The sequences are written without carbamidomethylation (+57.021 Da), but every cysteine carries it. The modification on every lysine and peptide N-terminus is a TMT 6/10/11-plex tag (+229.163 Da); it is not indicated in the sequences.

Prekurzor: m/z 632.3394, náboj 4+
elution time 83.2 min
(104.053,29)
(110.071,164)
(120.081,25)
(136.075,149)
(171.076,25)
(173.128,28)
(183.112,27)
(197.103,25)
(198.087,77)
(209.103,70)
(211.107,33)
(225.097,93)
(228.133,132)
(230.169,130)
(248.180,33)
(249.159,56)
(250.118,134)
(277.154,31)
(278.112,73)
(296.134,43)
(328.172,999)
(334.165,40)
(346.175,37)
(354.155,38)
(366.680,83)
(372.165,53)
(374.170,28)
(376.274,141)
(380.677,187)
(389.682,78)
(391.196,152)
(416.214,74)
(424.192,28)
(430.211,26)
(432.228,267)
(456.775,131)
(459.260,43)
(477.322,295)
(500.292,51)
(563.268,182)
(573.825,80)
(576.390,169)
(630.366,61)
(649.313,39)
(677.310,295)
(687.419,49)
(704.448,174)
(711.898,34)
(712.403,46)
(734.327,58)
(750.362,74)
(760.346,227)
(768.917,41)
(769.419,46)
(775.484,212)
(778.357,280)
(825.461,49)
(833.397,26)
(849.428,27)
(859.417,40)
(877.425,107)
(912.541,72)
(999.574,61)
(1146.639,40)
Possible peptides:
#1 SDMNTVLNYIFSHAQVTK (confidence 99%)
Molecular formula: C107[13C]8H182N26[15N]2O33S; Calculated monoisotopic mass: 2525.3354 Da; Mass error: -2.7 ppm; Bond coverage: 16 of 17; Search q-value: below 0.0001
Matched peaks:
104.053: imm(M)
110.071: imm(H)
120.081: imm(F)
136.075: imm(Y)
197.103: int(SH-CO)
209.103: int(HA)
225.097: int(SH)
228.133: int(LN)
230.169: cleaved tag
249.159: int(YI-CO)
250.118: int(NY-CO)
277.154: int(YI)
278.112: int(NY)
296.134: int(SHA)
354.155: int(FSH-H2O)
372.165: int(FSH)
376.274: y_1
391.196: int(LNY)
424.192: int(SHAQ)
432.228: b_2
456.775: y_6++
477.322: y_2
500.292: y_7++
563.268: b_3
573.825: y_8++
576.390: y_3
630.366: y_9++
649.313: a_4
677.310: b_4
687.419: y_4-NH3
704.448: y_4
711.898: y_10++
712.403: y_10++ M+1
750.362: a_5
760.346: b_5-H2O
768.917: y_11++
769.419: y_11++ M+1
775.484: y_5
778.357: b_5
825.461: y_12++
849.428: a_6
859.417: b_6-H2O
877.425: b_6
912.541: y_6
999.574: y_7
1146.639: y_8

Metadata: The sample was taken from Mus musculus. The sample: material: CD4+ T cell blasts; extract: streptavidin affinity purification; mixed: p110δ-AviTag vs control pull-down, unstimulated vs TCR-stimulated. Protease: trypsin. For these measurements the instrument was Q Exactive Plus and fragmentation was done by HCD.